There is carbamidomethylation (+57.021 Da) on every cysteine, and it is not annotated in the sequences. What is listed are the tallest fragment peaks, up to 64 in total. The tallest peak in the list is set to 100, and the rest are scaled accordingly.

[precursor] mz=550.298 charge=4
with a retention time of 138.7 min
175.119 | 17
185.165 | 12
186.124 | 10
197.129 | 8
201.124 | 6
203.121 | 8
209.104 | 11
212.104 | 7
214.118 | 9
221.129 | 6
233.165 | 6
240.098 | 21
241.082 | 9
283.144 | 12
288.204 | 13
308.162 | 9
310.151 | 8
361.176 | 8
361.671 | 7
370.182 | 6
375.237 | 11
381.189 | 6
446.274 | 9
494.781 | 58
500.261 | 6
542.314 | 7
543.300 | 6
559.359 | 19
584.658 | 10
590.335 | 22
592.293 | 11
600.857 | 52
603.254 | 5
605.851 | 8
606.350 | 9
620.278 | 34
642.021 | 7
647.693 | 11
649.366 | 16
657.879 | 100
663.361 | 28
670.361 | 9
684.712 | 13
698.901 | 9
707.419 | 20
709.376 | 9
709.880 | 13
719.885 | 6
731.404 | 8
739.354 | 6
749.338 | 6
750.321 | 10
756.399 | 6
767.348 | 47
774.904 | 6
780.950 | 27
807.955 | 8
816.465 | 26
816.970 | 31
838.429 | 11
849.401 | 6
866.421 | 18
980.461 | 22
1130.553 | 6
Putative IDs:
* EQTAHAFVNVLTRGDLASIR [0.99]
Explained intensity: 70% | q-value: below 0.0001 | Taxon: Mus musculus | Precursor neutral mass: 2197.163 Da | Residues the ladder does not order: E1-Q2, T3-A4, V10-L11, T12-R13, G14-D15
Fragment ions: y1 = 175.119; y2 = 288.204; y3 = 375.237; y4 = 446.274; y5 = 559.359; y7 = 731.404; y9^2+ = 494.781; y11^2+ = 600.857; y12^2+ = 657.879; y13^2+ = 707.419; y14^2+ = 780.950; y15^2+ = 816.465; y16^3+ = 590.335; y18^3+ = 647.693; y10-18^2+ = 542.314; y12-17^2+ = 649.366; y13-17^2+ = 698.901; y15-17^2+ = 807.955; b2-18 = 240.098; b2-17 = 241.082; b6-18 = 620.278; b7-18 = 767.348; b8-18 = 866.421; b9-18 = 980.461; internal-VN-28 = 186.124; internal-SI = 201.124; internal-AH = 209.104; internal-VN = 214.118; internal-TAH = 310.151; internal-TAHA = 381.189; y15^2+ M+1 = 816.970

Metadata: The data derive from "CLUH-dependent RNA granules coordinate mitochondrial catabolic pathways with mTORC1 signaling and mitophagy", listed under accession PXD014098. The biological material was derived from Mus musculus. Sample conditions: material: primary hepatocytes; genotype: liver-specific Cluh knockout. Enzyme used for proteolysis: trypsin. MS/MS on Q Exactive, fragmentation by HCD.